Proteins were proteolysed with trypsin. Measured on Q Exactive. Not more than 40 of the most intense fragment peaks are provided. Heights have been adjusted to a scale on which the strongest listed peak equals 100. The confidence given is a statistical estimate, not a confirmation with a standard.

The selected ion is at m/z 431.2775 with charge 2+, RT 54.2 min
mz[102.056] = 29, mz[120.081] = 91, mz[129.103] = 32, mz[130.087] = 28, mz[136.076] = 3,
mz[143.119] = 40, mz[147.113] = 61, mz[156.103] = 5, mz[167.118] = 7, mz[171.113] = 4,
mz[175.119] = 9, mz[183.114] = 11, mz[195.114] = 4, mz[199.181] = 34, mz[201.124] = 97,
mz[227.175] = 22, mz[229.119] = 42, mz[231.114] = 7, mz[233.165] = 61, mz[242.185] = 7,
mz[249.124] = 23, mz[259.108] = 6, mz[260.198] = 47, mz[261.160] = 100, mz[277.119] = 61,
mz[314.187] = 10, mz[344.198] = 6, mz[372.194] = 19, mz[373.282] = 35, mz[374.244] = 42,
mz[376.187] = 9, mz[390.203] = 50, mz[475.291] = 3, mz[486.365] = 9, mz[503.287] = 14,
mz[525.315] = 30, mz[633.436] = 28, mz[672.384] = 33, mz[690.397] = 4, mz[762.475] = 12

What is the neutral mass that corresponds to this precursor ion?
In daltons, 860.540, from (m/z − 1.00728) × 2.

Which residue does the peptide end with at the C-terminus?
That is lysine (K).

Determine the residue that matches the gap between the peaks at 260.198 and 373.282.
A gap of 113.084 fits leucine or isoleucine (L/I), residue mass 113.084.

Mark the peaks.
147.113 y1 +K, 260.198 y2 +I, 373.282 y3 +L, 486.365 y4 +I, 633.436 y5 +F, 762.475 y6 +E, 229.119 b2 +VE, 376.187 b3 +F, 129.103 y1-18, 130.087 y1-17, 242.185 y2-18, 201.124 a2, 199.181 internal-IL-28, 227.175 internal-IL, 233.165 internal-FI-28, 249.124 internal-EF-28, 259.108 internal-EF-18, 261.160 internal-FI, 277.119 internal-EF, 372.194 internal-EFI-18, 374.244 internal-FIL, 390.203 internal-EFI, 503.287 internal-EFIL, 102.056 imm. E, 120.081 imm. F

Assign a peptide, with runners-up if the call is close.
VEFILIK (confident)

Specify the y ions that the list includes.
y1, y2, y3, y4, y5 and y6.